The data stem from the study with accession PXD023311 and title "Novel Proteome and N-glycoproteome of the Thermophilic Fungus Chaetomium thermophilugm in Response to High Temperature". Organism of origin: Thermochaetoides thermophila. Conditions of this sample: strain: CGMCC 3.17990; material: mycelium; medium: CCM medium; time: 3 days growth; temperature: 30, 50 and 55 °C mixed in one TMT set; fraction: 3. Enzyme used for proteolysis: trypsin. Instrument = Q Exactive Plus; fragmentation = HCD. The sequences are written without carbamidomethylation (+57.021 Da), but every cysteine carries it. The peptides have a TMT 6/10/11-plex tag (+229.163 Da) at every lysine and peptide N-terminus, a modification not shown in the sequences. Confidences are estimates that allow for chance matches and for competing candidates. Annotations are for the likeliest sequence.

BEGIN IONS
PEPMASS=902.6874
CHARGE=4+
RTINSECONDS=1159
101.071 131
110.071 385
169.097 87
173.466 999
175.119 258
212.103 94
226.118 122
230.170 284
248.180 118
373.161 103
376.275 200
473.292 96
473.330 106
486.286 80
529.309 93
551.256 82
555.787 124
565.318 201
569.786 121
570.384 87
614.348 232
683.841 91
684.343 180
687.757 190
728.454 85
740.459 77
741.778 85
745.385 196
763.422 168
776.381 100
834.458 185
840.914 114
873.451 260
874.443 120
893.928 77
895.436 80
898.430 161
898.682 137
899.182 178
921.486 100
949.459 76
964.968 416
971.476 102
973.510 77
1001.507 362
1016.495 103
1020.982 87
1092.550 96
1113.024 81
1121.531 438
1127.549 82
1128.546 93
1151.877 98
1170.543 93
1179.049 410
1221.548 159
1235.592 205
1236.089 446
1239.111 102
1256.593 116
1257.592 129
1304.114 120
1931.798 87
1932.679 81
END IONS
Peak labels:
101.07 → Imm-Q
110.07 → Imm-H
175.12 → y(1)
230.17 → tag ion
486.29 → b(2)
569.79 → b(7)²⁺
614.35 → b(3)
683.84 → b(9)²⁺
745.39 → b(4)
776.38 → b(11)²⁺
873.45 → b(5)
898.43 → precursor-NH3⁴⁺
898.68 → precursor-NH3⁴⁺ iso1
964.97 → y(16)²⁺
971.48 → y(8)
973.51 → a(6)
1001.51 → b(6)
1113.02 → y(19)-NH3²⁺
1121.53 → y(19)²⁺
1170.54 → y(20)-NH3²⁺
1179.05 → y(20)²⁺
1235.59 → y(21)²⁺
1236.09 → y(21)²⁺ iso1
1256.59 → y(11)
1257.59 → y(11) iso1
1304.11 → y(22)²⁺
Top candidate: QQQMQQHLN[+0.9840]GQQPQQYRPGMPSPMQQQR
Match confidence: 90%
Mods: deamidation on N9
Molecular formula: C147[13C]4H240N49[15N]O47S3
Mass error: +0.3 ppm
Backbone bonds with an ion: 13 of 27
Organism: Chaetomium thermophilum
Measured neutral mass: 3606.720 Da
Residues whose order the peaks leave open: Q1-Q2, G10-Q11, P13-R17, P18-M20, P21-Q27